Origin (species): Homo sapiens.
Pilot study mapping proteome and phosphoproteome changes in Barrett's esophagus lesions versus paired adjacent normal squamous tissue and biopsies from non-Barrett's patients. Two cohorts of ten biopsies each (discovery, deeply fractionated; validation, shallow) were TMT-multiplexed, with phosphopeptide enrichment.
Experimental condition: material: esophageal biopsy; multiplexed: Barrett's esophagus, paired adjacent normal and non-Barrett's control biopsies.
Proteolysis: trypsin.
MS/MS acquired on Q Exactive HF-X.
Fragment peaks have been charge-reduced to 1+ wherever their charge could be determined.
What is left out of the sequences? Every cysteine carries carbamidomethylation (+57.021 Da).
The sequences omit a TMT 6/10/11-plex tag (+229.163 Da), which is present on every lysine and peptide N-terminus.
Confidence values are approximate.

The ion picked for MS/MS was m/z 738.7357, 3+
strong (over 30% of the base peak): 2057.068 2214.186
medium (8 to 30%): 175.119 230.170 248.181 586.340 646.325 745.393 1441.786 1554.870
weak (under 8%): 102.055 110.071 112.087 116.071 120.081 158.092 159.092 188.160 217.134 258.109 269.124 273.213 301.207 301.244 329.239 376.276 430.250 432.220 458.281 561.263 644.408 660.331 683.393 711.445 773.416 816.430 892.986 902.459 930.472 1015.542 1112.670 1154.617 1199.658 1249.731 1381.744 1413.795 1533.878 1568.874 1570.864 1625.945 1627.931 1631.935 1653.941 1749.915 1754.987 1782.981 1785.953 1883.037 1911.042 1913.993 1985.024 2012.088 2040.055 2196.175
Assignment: AESEVANLRLELVEQER (0.99)
Molecular formula: C91[13C]4H161N26[15N]O33 | Theoretical neutral mass: 2213.1855 Da | Explained intensity: 64% | Backbone bonds with an ion: 14 of 16 | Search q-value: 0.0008 | Protein match: Periplakin (PPL, O60437) | Protein positions: 1184-1200 | Precursor neutral mass: 2213.185 Da | Residues whose order the peaks leave open: S3-E4, L8-R9
Labelled peaks: 102.055 (immonium E); 112.087 (immonium R-NH3); 158.092 (y1-NH3); 175.119 (y1); 230.170 (intact tag); 273.213 (a1); 301.207 (b1); 430.250 (b2); 432.220 (y3); 561.263 (y4); 646.325 (b4); 660.331 (y5); 745.393 (b5); 773.416 (y6); 816.430 (b6); 892.986 (y15++); 902.459 (y7); 930.472 (b7); 1015.542 (y8); 1154.617 (y9-NH3); 1199.658 (b9); 1381.744 (y11-NH3); 1413.795 (a11); 1441.786 (b11); 1554.870 (b12); 1568.874 (y13); 1625.945 (a13); 1653.941 (b13); 1754.987 (a14); 1782.981 (b14); 1883.037 (a15); 1911.042 (b15); 1913.993 (y16); 2214.186 (precursor)